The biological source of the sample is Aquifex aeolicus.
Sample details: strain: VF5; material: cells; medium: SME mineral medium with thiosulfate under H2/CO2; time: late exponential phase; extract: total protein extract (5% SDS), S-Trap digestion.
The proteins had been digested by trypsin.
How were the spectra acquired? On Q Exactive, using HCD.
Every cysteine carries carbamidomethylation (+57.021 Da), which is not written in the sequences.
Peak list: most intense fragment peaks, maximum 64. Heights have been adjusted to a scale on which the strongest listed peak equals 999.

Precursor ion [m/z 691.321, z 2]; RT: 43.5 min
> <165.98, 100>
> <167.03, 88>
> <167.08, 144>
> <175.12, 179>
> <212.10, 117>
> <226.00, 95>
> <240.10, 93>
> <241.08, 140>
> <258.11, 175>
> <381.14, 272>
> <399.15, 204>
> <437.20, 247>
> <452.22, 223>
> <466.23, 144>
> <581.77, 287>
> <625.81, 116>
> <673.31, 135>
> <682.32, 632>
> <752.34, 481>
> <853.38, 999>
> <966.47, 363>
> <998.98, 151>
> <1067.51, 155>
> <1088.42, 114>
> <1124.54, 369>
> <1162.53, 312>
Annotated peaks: y(1) +R (175.12), y(3) +YN (452.22), y(6) +GQD (752.34), y(7) +T (853.38), y(8) +I (966.47), y(9) +T (1067.51), y(10) +G (1124.54), b(2) +QE (258.11), b(2)-18 (240.10), b(2)-17 (241.08), b(4)-17 (399.15), prec-18^2 (682.32)
Best match: QEGTITGQDYNR (0.99)
Bond coverage: 7 of 11; Termini: one end was not made by the enzyme; Order not fixed by the main ion series: Q1-E2, G7-D9, Y10-N11